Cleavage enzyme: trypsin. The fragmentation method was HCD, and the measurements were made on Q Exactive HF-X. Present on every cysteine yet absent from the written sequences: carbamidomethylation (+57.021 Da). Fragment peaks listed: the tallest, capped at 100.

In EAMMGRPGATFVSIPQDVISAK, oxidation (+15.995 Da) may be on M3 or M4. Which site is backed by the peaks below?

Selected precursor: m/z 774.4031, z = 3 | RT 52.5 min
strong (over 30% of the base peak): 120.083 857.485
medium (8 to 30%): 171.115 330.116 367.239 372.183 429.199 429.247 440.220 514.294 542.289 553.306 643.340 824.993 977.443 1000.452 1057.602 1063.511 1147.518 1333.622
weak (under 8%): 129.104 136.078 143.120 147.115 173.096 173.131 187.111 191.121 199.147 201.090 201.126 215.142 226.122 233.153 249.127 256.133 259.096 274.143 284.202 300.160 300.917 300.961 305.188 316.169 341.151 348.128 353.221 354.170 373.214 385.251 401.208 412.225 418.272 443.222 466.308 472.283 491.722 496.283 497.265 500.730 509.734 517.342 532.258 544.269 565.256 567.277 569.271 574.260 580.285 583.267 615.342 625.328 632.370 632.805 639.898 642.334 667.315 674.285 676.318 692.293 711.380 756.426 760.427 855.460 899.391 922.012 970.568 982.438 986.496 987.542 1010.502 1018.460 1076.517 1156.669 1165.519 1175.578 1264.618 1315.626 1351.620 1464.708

The modification is on M3: EAM[Oxidation]MGRPGATFVSIPQDVISAK. The ion evidence from b3 at 348.128 and y19^2 at 987.542 matches a modified M3 and not a modification on M4.

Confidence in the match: 0.99
Marked peaks: imm F = 120.083; y1-H2O = 129.104; y1 = 147.115; a2 = 173.096; VS internal = 187.111; b2 = 201.090; y2-NH3 = 201.126; PQ internal = 226.122; TF internal = 249.127; y3 = 305.188; b3-H2O = 330.116; PQD internal = 341.151; b3 = 348.128; y4 = 418.272; y8^2 = 429.247; PQDV internal = 440.220; b10-H2O^2 = 500.730; b10^2 = 509.734; y5 = 517.342; PQDVI internal = 553.306; b11-H2O^2 = 574.260; b11^2 = 583.267; y6-NH3 = 615.342; y6 = 632.370; b12^2 = 632.805; b13-H2O^2 = 667.315; b6-H2O = 674.285; b13^2 = 676.318; b6 = 692.293; y7 = 760.427; y8 = 857.485; b9-H2O = 899.391; y18^2 = 922.012; y9 = 970.568; y19^2 = 987.542; b10-H2O = 1000.452; b10 = 1018.460; y10 = 1057.602; b11-H2O = 1147.518; y11 = 1156.669; b11 = 1165.519; b13-H2O = 1333.622; b13 = 1351.620; b14 = 1464.708